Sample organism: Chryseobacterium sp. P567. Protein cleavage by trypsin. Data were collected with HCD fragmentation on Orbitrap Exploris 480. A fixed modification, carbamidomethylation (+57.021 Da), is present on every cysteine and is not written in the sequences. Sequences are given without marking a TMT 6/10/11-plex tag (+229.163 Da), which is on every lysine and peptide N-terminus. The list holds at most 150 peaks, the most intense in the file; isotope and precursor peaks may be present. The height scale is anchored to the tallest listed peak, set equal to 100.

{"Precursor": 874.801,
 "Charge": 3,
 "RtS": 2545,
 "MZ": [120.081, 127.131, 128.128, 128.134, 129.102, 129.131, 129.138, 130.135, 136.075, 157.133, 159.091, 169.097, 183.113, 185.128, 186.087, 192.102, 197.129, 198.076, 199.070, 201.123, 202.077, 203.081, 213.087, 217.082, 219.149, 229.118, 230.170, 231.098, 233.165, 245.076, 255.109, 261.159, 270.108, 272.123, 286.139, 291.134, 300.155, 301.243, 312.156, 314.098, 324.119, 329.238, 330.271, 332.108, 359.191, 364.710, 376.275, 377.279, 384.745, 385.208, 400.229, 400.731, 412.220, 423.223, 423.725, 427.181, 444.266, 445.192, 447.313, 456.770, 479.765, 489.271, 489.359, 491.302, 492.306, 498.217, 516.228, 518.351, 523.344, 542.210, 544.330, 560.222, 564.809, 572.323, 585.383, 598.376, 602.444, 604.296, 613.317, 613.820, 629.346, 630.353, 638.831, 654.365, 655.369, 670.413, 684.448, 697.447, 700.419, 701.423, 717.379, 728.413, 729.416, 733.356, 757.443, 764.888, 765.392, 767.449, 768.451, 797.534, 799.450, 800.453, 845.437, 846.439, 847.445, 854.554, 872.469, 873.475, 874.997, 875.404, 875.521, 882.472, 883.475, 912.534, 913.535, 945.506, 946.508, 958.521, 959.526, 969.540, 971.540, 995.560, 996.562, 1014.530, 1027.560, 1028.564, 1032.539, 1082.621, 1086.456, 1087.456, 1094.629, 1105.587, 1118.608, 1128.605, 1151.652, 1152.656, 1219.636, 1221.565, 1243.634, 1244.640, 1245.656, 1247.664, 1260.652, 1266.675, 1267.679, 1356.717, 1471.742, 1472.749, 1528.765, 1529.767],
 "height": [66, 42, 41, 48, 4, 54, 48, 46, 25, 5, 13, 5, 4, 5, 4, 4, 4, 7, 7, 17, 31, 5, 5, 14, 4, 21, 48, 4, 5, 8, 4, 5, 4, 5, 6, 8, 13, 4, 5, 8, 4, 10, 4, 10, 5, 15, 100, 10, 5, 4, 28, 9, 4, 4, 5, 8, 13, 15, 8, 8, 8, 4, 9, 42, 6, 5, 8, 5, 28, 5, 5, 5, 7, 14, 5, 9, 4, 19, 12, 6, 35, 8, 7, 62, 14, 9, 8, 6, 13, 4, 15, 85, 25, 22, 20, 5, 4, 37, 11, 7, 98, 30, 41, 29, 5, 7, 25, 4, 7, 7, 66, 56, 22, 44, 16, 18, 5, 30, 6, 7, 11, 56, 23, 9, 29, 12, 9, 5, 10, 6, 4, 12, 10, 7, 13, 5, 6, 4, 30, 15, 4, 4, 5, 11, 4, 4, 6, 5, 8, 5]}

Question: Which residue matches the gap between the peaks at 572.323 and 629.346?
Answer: The gap amounts to 57.023; the matching residue is glycine (G) at residue mass 57.021.

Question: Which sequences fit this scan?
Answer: VDGAGVALDTDLDGVIDLYDK, 99%

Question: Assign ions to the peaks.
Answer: tag reporter at 127.131 | tag reporter at 128.128 | tag reporter at 128.134 | tag reporter at 129.131 | tag reporter at 129.138 | tag reporter at 130.135 | imm Y at 136.075 | int. AL-CO at 157.133 | int. AL at 185.128 | int. GAG at 186.087 | int. DT-H2O at 199.070 | int. LD-CO at 201.123 | int. DT at 217.082 | int. LD at 229.118 | cleaved tag at 230.170 | int. DGV at 272.123 | int. LDG at 286.139 | int. ALD at 300.155 | a1+ at 301.243 | int. DTD-H2O at 314.098 | b1+ at 329.238 | int. DTD at 332.108 | y1+ at 376.275 | y1+ isotope at 377.279 | int. LDGV at 385.208 | b2+ at 444.266 | int. LDTD at 445.192 | y2+ at 491.302 | y2+ isotope at 492.306 | a4+ at 544.330 | b4+ at 572.323 | b5+ at 629.346 | b5+ isotope at 630.353 | y3+ at 654.365 | y3+ isotope at 655.369 | a6+ at 700.419 | a6+ isotope at 701.423 | b6+ at 728.413 | b6+ isotope at 729.416 | y20+++ at 765.392 | y4+ at 767.449 | y4+ isotope at 768.451 | b7+ at 799.450 | b7+ isotope at 800.453 | y5+ at 882.472 | y5+ isotope at 883.475 | b8+ at 912.534 | b8+ isotope at 913.535 | y6+ at 995.560 | y6+ isotope at 996.562 | b9+ at 1027.560 | b9+ isotope at 1028.564 | y7+ at 1094.629 | b10+ at 1128.605 | y8+ at 1151.652 | y8+ isotope at 1152.656 | b11+ at 1243.634 | b11+ isotope at 1244.640 | y9+ at 1266.675 | y9+ isotope at 1267.679 | b12+ at 1356.717 | b13+ at 1471.742 | b13+ isotope at 1472.749 | b14+ at 1528.765 | b14+ isotope at 1529.767